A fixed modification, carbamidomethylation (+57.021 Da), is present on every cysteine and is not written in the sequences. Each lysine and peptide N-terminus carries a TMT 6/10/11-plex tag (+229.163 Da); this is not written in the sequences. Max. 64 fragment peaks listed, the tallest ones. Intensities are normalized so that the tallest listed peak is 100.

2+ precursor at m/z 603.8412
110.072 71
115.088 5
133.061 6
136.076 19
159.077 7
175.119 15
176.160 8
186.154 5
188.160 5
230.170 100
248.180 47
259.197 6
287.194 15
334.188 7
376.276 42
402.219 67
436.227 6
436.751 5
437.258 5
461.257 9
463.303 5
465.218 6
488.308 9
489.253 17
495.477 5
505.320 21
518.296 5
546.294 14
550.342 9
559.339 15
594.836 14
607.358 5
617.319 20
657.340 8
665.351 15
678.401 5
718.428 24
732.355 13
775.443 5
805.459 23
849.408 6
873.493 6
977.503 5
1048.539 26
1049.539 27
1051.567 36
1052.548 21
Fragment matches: y1 +K 376.276 | y2 +S 463.303 | y3 +S 550.342 | y5 +PA 718.428 | y6 +S 805.459 | b1 +G 287.194 | b2 +D 402.219 | b3 +S 489.253 | b5 +PA 657.340 | a1 259.197 | a3 461.257 | precursor-H2O²⁺ 594.836 | whole tag 230.170
Assignment: GDSPASSK
Reliability: 99%
PTMs: only the fixed ones
Molecular formula: C45[13C]8H89N11[15N]2O18
Precursor error: +1.7 ppm
Bonds covered: 6 of 7
Organism: Felis catus

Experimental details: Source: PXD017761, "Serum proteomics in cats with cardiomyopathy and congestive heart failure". Taxonomy: Felis catus. Sample conditions: material: serum. Peptides were produced with trypsin as the protease. Measurements were performed with Q Exactive as the instrument.